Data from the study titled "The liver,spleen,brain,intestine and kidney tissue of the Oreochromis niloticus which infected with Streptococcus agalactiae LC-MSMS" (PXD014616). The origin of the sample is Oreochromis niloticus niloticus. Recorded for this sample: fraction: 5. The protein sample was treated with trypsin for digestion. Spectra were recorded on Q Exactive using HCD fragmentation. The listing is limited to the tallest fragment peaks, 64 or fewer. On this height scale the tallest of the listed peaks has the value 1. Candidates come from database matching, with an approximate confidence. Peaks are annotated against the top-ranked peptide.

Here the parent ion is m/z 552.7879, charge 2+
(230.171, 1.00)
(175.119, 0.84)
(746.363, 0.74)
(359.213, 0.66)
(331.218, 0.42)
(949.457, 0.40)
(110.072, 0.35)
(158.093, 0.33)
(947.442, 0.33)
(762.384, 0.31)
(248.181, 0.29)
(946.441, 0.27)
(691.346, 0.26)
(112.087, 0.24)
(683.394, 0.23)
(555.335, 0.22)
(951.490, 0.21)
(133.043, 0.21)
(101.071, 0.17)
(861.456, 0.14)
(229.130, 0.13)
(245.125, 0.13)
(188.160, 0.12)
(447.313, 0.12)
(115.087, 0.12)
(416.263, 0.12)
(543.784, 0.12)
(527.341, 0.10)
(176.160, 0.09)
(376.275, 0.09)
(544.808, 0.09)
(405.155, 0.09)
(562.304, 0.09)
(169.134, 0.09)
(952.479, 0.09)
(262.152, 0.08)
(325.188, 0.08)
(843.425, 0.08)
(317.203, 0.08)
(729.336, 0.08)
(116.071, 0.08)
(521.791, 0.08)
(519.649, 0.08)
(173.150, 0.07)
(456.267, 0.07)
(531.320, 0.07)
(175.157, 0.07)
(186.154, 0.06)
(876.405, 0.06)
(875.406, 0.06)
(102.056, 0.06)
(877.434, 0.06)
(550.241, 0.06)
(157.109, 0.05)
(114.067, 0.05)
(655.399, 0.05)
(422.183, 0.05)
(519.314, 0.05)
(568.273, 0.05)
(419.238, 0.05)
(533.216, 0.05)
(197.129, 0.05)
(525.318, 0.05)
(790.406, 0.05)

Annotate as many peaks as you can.
- y1, 175.119
- y2, 262.152
- y3, 422.183
- y4, 550.241
- y6, 746.363
- b1, 359.213
- b2, 456.267
- b3, 555.335
- b4, 683.394
- b5, 843.425
- y1-H2O, 157.109
- y1-NH3, 158.093
- y2-NH3, 245.125
- y3-NH3, 405.155
- y4-NH3, 533.216
- y6-NH3, 729.336
- a1, 331.218
- a3, 527.341
- a4, 655.399
- precursor-H2O^2+, 543.784
- PVQ internal, 325.188
- imm(Q), 101.071
- imm(E), 102.056
- imm(R-NH3), 112.087
- imm(C(cam)), 133.043
- tag ion, 230.171

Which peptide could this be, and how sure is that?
{"(tmt)-EPVQC(cam)SR": "very high"}